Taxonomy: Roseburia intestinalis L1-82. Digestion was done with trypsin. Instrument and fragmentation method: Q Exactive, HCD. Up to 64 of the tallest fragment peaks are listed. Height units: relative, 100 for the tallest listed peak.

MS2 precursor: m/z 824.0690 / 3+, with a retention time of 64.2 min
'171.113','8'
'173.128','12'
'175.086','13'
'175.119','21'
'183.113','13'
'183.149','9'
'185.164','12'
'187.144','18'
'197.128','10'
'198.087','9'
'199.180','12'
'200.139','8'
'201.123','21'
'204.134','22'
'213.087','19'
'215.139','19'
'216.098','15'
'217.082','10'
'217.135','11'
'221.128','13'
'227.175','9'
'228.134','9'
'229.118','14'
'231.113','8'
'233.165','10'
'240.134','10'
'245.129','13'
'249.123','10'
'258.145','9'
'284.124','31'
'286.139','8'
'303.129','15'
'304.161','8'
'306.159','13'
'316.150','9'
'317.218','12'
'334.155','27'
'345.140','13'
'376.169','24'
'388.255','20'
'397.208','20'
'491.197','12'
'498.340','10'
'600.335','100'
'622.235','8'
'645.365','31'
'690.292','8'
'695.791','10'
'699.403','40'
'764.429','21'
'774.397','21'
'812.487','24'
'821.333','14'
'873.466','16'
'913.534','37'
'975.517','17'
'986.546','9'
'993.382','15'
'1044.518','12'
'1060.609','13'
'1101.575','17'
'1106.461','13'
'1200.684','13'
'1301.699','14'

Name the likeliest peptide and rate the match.
SEQVSNDM[Oxidation]YVSIDLVEEVIER - probable

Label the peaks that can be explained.
175.119	y1
774.397	y6
1101.575	y9
873.466	y7
1301.699	y11
345.140	b3
217.082	b2
986.546	y8
304.161	y2

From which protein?
Ribosome hibernation promoting factor (raiA, C7G8P2), residues 63 to 83.

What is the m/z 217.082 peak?
Ion: b2. m/z: 217.082. Corresponds to the first 2 residues (SE), charge 1+.